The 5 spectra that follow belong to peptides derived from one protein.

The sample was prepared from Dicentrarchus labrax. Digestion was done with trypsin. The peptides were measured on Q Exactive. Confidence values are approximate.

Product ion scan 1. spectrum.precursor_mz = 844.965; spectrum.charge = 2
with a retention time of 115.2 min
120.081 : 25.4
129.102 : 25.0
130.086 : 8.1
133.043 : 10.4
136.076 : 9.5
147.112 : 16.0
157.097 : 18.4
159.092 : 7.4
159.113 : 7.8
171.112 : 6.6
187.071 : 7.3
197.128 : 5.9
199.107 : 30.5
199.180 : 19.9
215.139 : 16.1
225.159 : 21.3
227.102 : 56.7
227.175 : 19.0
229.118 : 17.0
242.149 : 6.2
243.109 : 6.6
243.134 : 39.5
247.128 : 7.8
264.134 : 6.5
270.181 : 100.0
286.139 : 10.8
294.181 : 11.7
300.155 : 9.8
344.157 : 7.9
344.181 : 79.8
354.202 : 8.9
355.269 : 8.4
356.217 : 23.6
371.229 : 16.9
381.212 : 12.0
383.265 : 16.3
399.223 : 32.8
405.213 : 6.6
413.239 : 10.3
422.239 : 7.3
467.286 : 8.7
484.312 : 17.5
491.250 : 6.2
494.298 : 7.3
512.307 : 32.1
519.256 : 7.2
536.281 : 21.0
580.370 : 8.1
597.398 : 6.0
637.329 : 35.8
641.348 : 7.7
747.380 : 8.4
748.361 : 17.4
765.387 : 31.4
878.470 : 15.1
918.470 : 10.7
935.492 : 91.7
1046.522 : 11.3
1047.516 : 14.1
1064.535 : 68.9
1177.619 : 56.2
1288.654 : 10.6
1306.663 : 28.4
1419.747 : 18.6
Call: GVILEIEGLQTNQFK
Certainty: 0.99
Peaks accounted for: b3 = 270.181, y8 = 935.492, y9 = 1064.535, y10 = 1177.619, int. LE = 243.134, y5 = 637.329, b5 = 512.307, y6 = 765.387, y11 = 1306.663, immonium F = 120.081, a2 = 129.102, int. ILE = 356.217, y4 = 536.281, int. IL-CO = 199.180, int. IL = 227.175, y12 = 1419.747, b2 = 157.097, a5 = 484.312, y6-NH3 = 748.361, b4 = 383.265, int. LE-CO = 215.139, y1 = 147.112, y7 = 878.470, y9-NH3 = 1047.516, y2 = 294.181, y9-H2O = 1046.522, y8-NH3 = 918.470, y11-H2O = 1288.654, int. IEGL = 413.239, int. IEG = 300.155, y6-H2O = 747.380, a4 = 355.269, y1-NH3 = 130.086, int. QTN = 344.157, b5-H2O = 494.298, int. EG = 187.071, y3 = 422.239, y4-NH3 = 519.256, int. NQ = 243.109, y3-NH3 = 405.213, int. GL = 171.112, int. LQ = 242.149

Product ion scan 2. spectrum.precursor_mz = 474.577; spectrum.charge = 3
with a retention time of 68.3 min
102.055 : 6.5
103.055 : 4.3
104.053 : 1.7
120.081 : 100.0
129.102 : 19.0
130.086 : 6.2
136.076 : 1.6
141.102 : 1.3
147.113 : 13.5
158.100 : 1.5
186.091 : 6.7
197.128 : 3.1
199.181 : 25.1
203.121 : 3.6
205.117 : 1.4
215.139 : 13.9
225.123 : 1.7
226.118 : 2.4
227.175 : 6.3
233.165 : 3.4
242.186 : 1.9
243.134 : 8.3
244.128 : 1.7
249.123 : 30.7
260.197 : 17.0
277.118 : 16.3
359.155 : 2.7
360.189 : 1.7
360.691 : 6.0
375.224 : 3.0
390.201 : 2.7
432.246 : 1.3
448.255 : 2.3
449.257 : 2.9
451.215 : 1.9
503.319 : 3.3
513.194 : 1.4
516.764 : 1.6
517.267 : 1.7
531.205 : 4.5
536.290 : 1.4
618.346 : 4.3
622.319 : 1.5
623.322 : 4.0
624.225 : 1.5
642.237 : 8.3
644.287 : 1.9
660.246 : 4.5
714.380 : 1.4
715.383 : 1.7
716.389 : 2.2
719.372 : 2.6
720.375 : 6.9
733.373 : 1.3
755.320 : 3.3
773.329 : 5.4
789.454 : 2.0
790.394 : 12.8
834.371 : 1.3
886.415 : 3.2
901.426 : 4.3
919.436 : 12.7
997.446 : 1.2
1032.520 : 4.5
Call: FELLEGDDKDLK
Certainty: 0.99
Peaks accounted for: immonium F = 120.081, a2 = 249.123, int. LL-CO = 199.181, y1-H2O = 129.102, y2 = 260.197, b2 = 277.118, int. EL-CO = 215.139, y1 = 147.113, y7 = 790.394, y8 = 919.436, int. EL = 243.134, immonium E = 102.055, int. LL = 227.175, y1-NH3 = 130.086, y9 = 1032.520, y8-H2O = 901.426, y5 = 618.346, y4 = 503.319, y3 = 375.224, b3 = 390.201, int. DDK = 359.155, y8-H2O 2+ = 451.215, y2-H2O = 242.186, int. DK = 244.128, y9 2+ isotope = 517.267, int. EL-H2O = 225.123, y9 2+ = 516.764, y6 = 733.373

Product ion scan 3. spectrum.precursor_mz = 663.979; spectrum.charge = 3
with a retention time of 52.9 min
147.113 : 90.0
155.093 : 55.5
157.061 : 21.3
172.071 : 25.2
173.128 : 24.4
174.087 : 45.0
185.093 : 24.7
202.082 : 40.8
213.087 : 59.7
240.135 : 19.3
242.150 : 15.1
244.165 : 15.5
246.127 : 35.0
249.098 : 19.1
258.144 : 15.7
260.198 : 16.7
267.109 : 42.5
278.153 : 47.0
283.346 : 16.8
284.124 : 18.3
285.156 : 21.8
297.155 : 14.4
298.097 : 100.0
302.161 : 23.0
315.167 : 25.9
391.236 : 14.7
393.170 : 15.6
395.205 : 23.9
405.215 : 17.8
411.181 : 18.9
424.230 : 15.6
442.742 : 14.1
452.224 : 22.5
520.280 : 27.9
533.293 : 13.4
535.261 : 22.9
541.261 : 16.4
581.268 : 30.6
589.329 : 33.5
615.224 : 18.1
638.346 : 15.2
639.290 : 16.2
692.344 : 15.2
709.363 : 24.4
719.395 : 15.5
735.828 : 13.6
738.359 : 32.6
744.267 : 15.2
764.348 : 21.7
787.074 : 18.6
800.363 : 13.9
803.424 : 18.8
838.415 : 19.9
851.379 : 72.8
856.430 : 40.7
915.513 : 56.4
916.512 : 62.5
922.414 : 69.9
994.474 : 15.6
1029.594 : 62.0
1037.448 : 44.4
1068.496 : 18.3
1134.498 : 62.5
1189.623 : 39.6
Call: NSLHEKFPDASEDELMK
Certainty: 0.99
Peaks accounted for: y1 = 147.113, y7 = 851.379, y8 = 922.414, y10 = 1134.498, int. PD = 213.087, y2 = 278.153, a2 = 174.087, y9 = 1037.448, int. HE = 267.109, b2 = 202.082, b7 = 856.430, b5 = 581.268, y4 = 520.280, b3 = 315.167, int. PD-CO = 185.093, b6 = 709.363, int. HEK = 395.205, b4 = 452.224, y6 = 764.348, b7-H2O = 838.415, int. EK-H2O = 240.135, int. HE-H2O = 249.098, int. PDA = 284.124, int. PDASED = 615.224, int. EKF = 405.215, int. EK = 258.144, a4 = 424.230, y3 = 391.236, b3-H2O = 297.155, b13 2+ = 735.828

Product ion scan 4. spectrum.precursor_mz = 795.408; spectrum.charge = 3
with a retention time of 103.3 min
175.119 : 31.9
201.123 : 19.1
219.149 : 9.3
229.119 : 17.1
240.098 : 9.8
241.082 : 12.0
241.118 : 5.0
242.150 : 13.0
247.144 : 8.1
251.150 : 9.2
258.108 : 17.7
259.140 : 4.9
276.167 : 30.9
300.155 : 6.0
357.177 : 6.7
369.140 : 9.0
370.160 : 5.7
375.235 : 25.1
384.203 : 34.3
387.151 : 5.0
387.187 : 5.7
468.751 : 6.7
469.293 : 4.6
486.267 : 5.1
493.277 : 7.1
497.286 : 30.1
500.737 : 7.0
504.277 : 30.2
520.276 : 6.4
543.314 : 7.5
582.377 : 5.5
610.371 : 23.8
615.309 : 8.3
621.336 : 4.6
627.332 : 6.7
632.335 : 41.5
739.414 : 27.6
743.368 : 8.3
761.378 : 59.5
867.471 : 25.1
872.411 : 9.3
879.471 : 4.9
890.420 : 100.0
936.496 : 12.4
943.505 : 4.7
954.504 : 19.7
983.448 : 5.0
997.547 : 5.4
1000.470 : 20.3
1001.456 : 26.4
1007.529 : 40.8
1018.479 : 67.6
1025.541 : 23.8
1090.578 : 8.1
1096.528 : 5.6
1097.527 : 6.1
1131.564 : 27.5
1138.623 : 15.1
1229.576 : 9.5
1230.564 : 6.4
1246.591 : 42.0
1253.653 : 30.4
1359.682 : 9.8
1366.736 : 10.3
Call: FVHLLEQSALDLQEEQEVTR
Certainty: 0.99
Peaks accounted for: y7 = 890.420, y8 = 1018.479, y6 = 761.378, y10 = 1246.591, y5 = 632.335, b9-H2O = 1007.529, b3 = 384.203, y1 = 175.119, y2 = 276.167, b11 = 1253.653, y4 = 504.277, b4 = 497.286, b6 = 739.414, y9 = 1131.564, y8-NH3 = 1001.456, y3 = 375.235, b7 = 867.471, b5 = 610.371, b9 = 1025.541, y8-H2O = 1000.470, b8 = 954.504, int. VT = 201.123, int. EQ = 258.108, int. LD = 229.119, b10 = 1138.623, int. LQ = 242.150, b8-H2O = 936.496, b12 = 1366.736, y11 = 1359.682, int. EQ-H2O = 240.098, y7-H2O = 872.411, a2 = 219.149, int. HL = 251.150, int. QEE-H2O = 369.140, y6-H2O = 743.368, y5-NH3 = 615.309, b2 = 247.144, int. HLLE = 493.277, y8-H2O 2+ = 500.737, int. DLQ = 357.177, b8-H2O 2+ = 468.751, b11 2+ = 627.332, int. ALD = 300.155, int. SALD = 387.187, a5 = 582.377, a9 = 997.547, y4-H2O = 486.267, int. QEE = 387.151, y2-NH3 = 259.140, a4 = 469.293

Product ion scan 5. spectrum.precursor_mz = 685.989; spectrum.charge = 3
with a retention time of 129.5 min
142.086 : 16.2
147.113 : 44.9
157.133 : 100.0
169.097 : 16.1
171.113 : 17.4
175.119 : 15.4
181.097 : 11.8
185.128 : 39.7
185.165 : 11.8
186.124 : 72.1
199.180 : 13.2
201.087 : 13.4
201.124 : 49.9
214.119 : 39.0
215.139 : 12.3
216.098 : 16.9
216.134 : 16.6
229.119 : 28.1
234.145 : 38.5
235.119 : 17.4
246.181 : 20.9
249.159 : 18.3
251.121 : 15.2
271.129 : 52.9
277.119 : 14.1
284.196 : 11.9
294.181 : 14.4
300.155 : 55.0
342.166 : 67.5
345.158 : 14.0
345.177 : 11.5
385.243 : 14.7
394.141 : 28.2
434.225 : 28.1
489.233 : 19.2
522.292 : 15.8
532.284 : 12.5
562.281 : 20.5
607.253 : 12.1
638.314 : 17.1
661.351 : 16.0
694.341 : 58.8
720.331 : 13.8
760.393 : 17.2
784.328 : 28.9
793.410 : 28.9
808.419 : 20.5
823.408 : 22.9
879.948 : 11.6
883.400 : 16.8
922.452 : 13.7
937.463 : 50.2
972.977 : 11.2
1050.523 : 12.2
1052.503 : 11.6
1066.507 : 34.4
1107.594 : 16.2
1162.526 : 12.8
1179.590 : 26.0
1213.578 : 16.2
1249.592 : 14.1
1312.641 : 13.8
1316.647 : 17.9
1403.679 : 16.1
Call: NVMFDISPTEEVGDFEVK
Certainty: 0.99
Peaks accounted for: a2 = 186.124, y6 = 694.341, y1 = 147.113, b2 = 214.119, y7 = 793.410, int. MFD = 394.141, y2 = 246.181, y4 = 522.292, y11 = 1249.592, b3 = 345.158, b6 = 720.331, y8 = 922.452, b5 = 607.253
Likely also present: LADLLESHLEEFVQAESK (3+, m/z 686.68): b2 = 185.128, y2 = 234.145, b3 = 300.155, y4 = 434.225, y5 = 562.281, y6 = 661.351, y7 = 808.419, y8 = 937.463, y9 = 1066.507, y10 = 1179.590, y11 = 1316.647, y12 = 1403.679

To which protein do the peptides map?
IQ motif containing GTPase activating protein 2 (iqgap2, A0A8C4IQQ0).